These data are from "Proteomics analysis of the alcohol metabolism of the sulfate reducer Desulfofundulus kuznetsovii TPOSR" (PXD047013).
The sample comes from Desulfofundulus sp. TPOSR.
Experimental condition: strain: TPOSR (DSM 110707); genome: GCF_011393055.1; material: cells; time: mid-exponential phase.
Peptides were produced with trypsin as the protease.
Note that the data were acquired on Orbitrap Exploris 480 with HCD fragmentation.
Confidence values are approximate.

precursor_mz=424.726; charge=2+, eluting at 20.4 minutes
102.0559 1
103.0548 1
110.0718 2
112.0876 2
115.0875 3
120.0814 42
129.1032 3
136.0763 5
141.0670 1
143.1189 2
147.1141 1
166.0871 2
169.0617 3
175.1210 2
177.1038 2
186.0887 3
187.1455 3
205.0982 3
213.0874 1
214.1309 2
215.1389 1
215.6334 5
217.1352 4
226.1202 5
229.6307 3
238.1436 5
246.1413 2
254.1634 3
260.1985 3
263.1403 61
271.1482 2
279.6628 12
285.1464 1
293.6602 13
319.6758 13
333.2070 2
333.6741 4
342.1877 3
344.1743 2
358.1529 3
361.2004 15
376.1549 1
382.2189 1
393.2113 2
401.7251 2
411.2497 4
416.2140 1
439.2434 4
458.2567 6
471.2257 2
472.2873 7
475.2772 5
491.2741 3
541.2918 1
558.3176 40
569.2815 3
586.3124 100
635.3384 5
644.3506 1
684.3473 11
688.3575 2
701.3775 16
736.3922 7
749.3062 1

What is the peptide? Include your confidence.
* FGRPQPF: 98%

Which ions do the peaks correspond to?
586.3124 (b5); 263.1403 (y2); 120.0814 (imm F); 558.3176 (a5); 701.3775 (y6); 361.2004 (b3); 293.6602 (b5(2+)); 684.3473 (y6-17); 458.2567 (b4); 226.1202 (internal PQ); 439.2434 (internal GRPQ); 333.6741 (b6-17(2+)); 569.2815 (b5-17); 342.1877 (b6(2+)); 254.1634 (internal RP); 205.0982 (b2); 229.6307 (b4(2+)); 344.1743 (b3-17); 471.2257 (y4-17); 166.0871 (y1); 112.0876 (imm R-17); 333.2070 (a3); 214.1309 (internal GR); 177.1038 (a2); 644.3506 (y5); 382.2189 (internal RPQ); 416.2140 (precursor-17(2+)); 285.1464 (b5-17(2+))